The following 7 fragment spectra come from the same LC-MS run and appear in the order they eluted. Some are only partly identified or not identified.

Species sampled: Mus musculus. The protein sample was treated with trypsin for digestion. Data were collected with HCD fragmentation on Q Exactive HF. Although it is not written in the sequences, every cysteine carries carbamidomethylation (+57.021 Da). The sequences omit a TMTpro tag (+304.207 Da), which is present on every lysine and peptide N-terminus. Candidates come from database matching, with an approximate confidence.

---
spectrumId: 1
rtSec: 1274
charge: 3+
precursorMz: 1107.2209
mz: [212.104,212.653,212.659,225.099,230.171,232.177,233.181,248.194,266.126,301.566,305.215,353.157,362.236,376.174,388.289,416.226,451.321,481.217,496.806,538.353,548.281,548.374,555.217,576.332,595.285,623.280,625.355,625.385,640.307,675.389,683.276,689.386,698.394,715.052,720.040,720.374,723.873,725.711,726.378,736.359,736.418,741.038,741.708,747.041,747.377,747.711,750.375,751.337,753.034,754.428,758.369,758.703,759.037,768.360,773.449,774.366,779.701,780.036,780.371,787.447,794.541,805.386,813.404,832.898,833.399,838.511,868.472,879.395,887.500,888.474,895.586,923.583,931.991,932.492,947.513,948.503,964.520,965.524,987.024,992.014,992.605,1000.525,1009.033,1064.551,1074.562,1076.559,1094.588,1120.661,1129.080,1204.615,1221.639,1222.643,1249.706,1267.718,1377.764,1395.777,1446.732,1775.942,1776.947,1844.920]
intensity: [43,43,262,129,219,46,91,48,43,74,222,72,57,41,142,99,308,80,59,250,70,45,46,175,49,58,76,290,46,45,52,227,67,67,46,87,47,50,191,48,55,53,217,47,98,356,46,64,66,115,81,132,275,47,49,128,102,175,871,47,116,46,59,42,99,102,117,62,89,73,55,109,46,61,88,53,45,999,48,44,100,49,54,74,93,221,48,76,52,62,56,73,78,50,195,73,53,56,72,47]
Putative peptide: GKES[+79.9663]QEQPVSDSHQQPNESSK picked at isotope +1 (confidence 98%)
Share of listed intensity explained: 43%
Protein's organism: Mus musculus
Interpreted peaks: intact tag = 305.215, internal SHQ = 353.157, b1 = 362.236, y1 = 451.321, internal SHQQ = 481.217, b4-H3PO4 2+ = 496.806, y2 = 538.353, internal PVSDSH = 623.280, b6-H3PO4 2+ = 625.355, y3 = 625.385, b7-H3PO4 2+ = 689.386, y4-H2O = 736.418, y4 = 754.428, b9-H3PO4 2+ = 787.447, b2 = 794.541, y5 = 868.472, b11-H3PO4 2+ = 888.474, a3 = 895.586, b3 = 923.583, b12-H3PO4 2+ = 931.991, b12-H3PO4 2+ 13C = 932.492, y6-H2O = 947.513, y6-NH3 = 948.503, y6 = 965.524, b4-H3PO4 = 992.605, b13-H3PO4 2+ = 1000.525, b14-H3PO4 2+ = 1064.551, y7-NH3 = 1076.559, b5-H3PO4 = 1120.661, y8-NH3 = 1204.615, y8 = 1221.639, y8 13C = 1222.643, b6-H3PO4 = 1249.706, b7-H3PO4 = 1377.764, b11-H3PO4 = 1775.942, b11-H3PO4 13C = 1776.947

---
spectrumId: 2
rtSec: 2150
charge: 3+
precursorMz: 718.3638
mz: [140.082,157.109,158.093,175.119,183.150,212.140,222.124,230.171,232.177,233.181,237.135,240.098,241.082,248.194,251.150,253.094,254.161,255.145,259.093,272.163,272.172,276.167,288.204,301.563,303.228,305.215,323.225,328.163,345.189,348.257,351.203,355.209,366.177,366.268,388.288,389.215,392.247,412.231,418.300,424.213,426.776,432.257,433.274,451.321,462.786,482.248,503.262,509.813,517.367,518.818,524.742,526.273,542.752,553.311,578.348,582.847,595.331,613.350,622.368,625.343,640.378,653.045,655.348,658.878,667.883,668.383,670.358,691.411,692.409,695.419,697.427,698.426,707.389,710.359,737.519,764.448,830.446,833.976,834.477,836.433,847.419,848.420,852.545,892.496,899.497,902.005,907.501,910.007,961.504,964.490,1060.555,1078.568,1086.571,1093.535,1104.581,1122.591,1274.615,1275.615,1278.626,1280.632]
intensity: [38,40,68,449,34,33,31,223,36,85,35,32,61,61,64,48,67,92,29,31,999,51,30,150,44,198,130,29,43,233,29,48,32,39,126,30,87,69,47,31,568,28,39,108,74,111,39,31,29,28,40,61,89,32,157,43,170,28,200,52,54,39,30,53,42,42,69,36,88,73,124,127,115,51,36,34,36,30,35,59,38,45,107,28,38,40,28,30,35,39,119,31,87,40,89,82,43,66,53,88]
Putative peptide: KDPSQTS[+79.9663]PLGT[+79.9663]PR picked at isotope +1 (confidence 65%); KDPSQT[+79.9663]SPLGT[+79.9663]PR picked at isotope +1 (confidence 10%)
Interpreted peaks for the leading candidate: y1-H2O = 157.109, y1-NH3 = 158.093, y1 = 175.119, y2-H2O = 254.161, y2-NH3 = 255.145, y2 = 272.172, intact tag = 305.215, y3-H3PO4 = 355.209, y4-H3PO4 = 412.231, b2 2+ = 426.776, b4-H2O 2+ = 509.813, b4 2+ = 518.818, b5 2+ = 582.847, y6-H3PO4 = 622.368, b7-H3PO4 2+ = 667.883, b7-H3PO4 2+ 13C = 668.383, b1 = 737.519, b2 = 852.545

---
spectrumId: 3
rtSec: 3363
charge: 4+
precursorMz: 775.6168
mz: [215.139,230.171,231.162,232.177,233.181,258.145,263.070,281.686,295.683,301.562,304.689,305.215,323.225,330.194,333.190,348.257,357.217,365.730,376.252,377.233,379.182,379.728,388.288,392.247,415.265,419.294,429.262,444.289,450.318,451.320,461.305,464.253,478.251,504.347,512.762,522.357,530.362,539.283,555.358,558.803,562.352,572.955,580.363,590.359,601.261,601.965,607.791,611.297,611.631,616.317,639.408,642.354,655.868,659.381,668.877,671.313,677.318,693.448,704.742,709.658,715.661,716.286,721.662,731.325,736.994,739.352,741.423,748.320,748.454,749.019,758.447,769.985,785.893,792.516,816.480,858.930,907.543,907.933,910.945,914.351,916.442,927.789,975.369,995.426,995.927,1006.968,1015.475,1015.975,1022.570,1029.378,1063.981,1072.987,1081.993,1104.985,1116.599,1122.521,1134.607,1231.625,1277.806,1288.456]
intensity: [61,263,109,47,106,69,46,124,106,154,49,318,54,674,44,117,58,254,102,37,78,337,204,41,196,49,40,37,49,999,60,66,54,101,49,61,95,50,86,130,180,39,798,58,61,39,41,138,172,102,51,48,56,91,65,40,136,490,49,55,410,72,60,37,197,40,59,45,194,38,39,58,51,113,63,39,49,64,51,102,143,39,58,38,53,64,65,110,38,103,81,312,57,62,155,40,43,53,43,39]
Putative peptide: RES[+79.9663]VVSGDDRAEEDM[+15.9949]DDVLEK picked at isotope +1 (confidence 99%)
Share of listed intensity explained: 47%
Protein's organism: Mus musculus
Interpreted peaks: b1 2+ = 231.162, internal DM[+15.9949] = 263.070, b2 2+ = 295.683, intact tag = 305.215, b3-H3PO4 2+ = 330.194, b3 2+ = 379.182, b4-H3PO4 2+ = 379.728, b5-H3PO4 2+ = 429.262, y1 = 451.320, b5 2+ = 478.251, b6-H2O 2+ = 512.762, b8-H3PO4 2+ = 558.803, y2-H2O = 562.352, y2 = 580.363, b2 = 590.359, b8 2+ = 607.791, b9-H3PO4 2+ = 616.317, b3-H3PO4 = 659.381, y3 = 693.448, b3-H2O = 739.352, b4-H3PO4 = 758.447, y4 = 792.516, b13-H3PO4 2+ = 858.930, y5 = 907.543, b14-H3PO4 2+ = 916.442, y6 = 1022.570, y16-NH3 2+ = 1063.981, b17-H3PO4 2+ = 1104.985, b8-H3PO4 = 1116.599, b9-H3PO4 = 1231.625

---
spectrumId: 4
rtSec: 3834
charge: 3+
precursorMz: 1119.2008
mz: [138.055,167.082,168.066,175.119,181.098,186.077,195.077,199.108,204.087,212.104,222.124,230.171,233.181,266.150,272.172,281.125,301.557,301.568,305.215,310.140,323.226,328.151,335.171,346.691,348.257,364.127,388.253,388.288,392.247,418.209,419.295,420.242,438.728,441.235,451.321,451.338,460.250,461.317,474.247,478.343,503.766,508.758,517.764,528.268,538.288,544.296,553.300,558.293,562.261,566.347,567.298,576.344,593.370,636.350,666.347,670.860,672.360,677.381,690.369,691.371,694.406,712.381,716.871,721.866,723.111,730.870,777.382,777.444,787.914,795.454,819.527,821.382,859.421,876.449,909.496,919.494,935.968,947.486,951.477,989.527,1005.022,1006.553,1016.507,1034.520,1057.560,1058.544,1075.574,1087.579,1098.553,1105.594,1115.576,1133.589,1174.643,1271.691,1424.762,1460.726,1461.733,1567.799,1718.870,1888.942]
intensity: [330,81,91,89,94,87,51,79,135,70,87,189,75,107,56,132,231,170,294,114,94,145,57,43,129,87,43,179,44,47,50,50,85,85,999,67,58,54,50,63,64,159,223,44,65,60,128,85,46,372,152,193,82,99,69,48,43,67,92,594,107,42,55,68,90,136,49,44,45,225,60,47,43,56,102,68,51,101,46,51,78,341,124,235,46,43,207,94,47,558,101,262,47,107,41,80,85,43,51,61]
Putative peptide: RDDGQASVPTEISGTS[+79.9663]PVS[+79.9663]PNTQDK picked at isotope +1 (confidence 85%); RDDGQASVPTEIS[+79.9663]GTSPVS[+79.9663]PNTQDK picked at isotope +1 (confidence 5%); RDDGQASVPTEISGT[+79.9663]SPVS[+79.9663]PNTQDK picked at isotope +1 (confidence 5%)
Share of listed intensity explained: 62%
Protein's organism: Mus musculus
Interpreted peaks for the leading candidate: internal PT-H2O = 181.098, internal PT = 199.108, internal PN = 212.104, intact tag = 305.215, internal PTE-H2O = 310.140, internal PTE = 328.151, internal S[+79.9663]PV = 364.127, b5 2+ = 438.728, internal PTEI = 441.235, y1 = 451.321, b1 = 461.317, b6 2+ = 474.247, b7-H2O 2+ = 508.758, b7 2+ = 517.764, internal PTEIS = 528.268, y7-H3PO4 2+ = 538.288, b8-H2O 2+ = 558.293, y2 = 566.347, b8 2+ = 567.298, b2 = 576.344, y9-H3PO4 2+ = 636.350, b10 2+ = 666.347, y3-NH3 = 677.381, b3 = 691.371, y3 = 694.406, b11-H2O 2+ = 721.866, b11 2+ = 730.870, y4-H2O = 777.444, y4 = 795.454, b5 = 876.449, y5 = 909.496, a6 = 919.494, b6 = 947.486, y6-NH3 = 989.527, y6 = 1006.553, b7-H2O = 1016.507, b7 = 1034.520, y7-H3PO4 = 1075.574, a8 = 1105.594, b8-H2O = 1115.576, b8 = 1133.589, y8-H3PO4 = 1174.643, y9-H3PO4 = 1271.691, b11 = 1460.726, b11 13C = 1461.733

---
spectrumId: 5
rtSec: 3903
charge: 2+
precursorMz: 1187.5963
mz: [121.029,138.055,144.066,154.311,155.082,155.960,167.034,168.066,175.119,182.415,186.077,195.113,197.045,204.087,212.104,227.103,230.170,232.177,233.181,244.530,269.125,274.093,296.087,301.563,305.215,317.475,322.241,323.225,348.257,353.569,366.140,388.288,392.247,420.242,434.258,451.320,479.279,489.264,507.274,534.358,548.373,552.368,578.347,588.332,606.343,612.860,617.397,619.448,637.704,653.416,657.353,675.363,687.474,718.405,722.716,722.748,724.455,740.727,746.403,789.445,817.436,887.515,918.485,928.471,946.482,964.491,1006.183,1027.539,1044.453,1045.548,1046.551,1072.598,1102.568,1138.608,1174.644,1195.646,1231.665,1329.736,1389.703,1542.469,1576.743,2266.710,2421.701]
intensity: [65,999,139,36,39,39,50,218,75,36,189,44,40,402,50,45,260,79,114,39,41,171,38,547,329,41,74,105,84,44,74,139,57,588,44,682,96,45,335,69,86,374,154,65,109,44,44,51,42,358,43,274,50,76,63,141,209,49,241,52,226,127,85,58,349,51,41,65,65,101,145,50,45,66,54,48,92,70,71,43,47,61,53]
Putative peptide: DSVS[+79.9663]AAEVGTGQYATTK picked at isotope +1 (confidence 99%)
Share of listed intensity explained: 47%
Interpreted peaks: intact tag = 305.215, a1 = 392.247, b1 = 420.242, y1 = 451.320, a2 = 479.279, b2-H2O = 489.264, b2 = 507.274, y2-H2O = 534.358, y2 = 552.368, a3 = 578.347, b3-H2O = 588.332, b3 = 606.343, y3 = 653.416, b4-H3PO4 = 675.363, y4 = 724.455, b5-H3PO4 = 746.403, b6-H3PO4 = 817.436, y5 = 887.515, b7-H3PO4 = 946.482, b7 = 1044.453, b8-H3PO4 = 1045.548, b8-H3PO4 13C = 1046.551, y7 = 1072.598, b9-H3PO4 = 1102.568, y10 = 1329.736

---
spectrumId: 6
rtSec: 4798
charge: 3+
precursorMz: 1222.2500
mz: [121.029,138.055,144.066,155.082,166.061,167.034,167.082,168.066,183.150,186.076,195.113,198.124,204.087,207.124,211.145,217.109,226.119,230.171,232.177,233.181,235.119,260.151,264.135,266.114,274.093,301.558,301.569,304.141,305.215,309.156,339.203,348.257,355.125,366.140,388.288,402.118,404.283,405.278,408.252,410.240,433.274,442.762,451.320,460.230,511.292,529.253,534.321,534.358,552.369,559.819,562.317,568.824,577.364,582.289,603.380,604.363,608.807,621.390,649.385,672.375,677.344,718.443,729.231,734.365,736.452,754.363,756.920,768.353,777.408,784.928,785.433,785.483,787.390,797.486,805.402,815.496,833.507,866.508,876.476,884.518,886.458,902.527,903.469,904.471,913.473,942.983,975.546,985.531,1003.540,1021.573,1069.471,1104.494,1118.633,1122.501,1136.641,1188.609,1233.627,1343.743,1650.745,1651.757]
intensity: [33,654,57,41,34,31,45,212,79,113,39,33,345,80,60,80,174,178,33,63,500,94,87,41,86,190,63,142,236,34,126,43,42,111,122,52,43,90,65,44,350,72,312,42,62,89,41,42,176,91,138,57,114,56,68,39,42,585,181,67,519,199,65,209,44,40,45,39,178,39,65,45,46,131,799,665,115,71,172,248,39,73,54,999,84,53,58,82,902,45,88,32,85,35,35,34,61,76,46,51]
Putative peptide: QEN[+0.9840]GAVVPLQAGDGEEGPAPQPHS[+79.9663]PPS[+79.9663]TK picked at isotope +1 (confidence 90%)
Share of listed intensity explained: 60%
Protein's organism: Mus musculus
Interpreted peaks: internal GP = 155.082, internal PL-CO = 183.150, internal PP = 195.113, internal PQ-CO = 198.124, internal PH-CO = 207.124, internal PL = 211.145, internal PQ = 226.119, internal PH = 235.119, intact tag = 305.215, internal PLQ = 339.203, internal PHS[+79.9663] = 402.118, a1 = 405.278, y5-H3PO4 2+ = 408.252, internal PLQA = 410.240, b1 = 433.274, y1 = 451.320, internal PQPH = 460.230, a2 = 534.321, y2-H2O = 534.358, y2 = 552.369, b2 = 562.317, internal PLQAGD = 582.289, y8-H3PO4 2+ = 608.807, y3-H3PO4 = 621.390, b3 = 677.344, y4-H3PO4 = 718.443, b4 = 734.365, a5 = 777.408, b5-H2O = 787.390, b5 = 805.402, y5-H3PO4 = 815.496, a6 = 876.476, b6-H2O = 886.458, b6 = 904.471, y5 = 913.473, a7 = 975.546, b7-H2O = 985.531, b7 = 1003.540

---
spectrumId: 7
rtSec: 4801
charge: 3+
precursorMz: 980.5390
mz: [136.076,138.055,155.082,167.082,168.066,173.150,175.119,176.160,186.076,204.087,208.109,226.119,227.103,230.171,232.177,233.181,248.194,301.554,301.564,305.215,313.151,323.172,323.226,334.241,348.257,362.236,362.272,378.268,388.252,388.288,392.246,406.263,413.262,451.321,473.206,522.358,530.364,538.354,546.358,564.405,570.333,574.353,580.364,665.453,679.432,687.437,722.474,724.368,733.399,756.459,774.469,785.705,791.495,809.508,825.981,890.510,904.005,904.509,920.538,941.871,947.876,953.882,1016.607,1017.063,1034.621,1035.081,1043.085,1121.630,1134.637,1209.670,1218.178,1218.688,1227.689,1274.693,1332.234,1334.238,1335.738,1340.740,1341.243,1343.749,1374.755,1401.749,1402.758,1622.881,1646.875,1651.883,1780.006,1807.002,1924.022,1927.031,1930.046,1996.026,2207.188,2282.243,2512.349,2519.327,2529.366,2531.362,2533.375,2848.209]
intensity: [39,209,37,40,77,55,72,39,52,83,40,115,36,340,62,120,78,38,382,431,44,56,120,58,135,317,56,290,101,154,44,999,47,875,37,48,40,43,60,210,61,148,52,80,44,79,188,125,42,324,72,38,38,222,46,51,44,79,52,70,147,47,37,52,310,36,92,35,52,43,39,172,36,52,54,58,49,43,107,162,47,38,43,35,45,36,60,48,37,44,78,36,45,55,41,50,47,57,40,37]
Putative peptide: TPALSPQRPLT[+79.9663]TQQ[+0.9840]PQSGTLK picked at isotope +1 (confidence 70%); TPALSPQRPLT[+79.9663]TQ[+0.9840]QPQSGTLK picked at isotope +1 (confidence 15%)
Protein's organism: Mus musculus
Interpreted peaks for the leading candidate: internal PQ = 226.119, internal Q[+0.9840]P = 227.103, intact tag = 305.215, internal SPQ = 313.151, a1 = 378.268, b1 = 406.263, y1 = 451.321, a3 = 546.358, y2 = 564.405, b3 = 574.353, y3 = 665.453, b4 = 687.437, y4 = 722.474, b5-H2O = 756.459, b5 = 774.469, y5-H2O = 791.495, y5 = 809.508, b14-H3PO4 2+ = 904.005, b14-H3PO4 2+ 13C = 904.509, y6-NH3 = 920.538, y7-H2O = 1016.607, y7 = 1034.621, y20-H3PO4 2+ = 1218.178, y20-H3PO4 2+ 13C = 1218.688, y9-NH3 = 1274.693, y10-H2O = 1374.755, b14-H3PO4 = 1807.002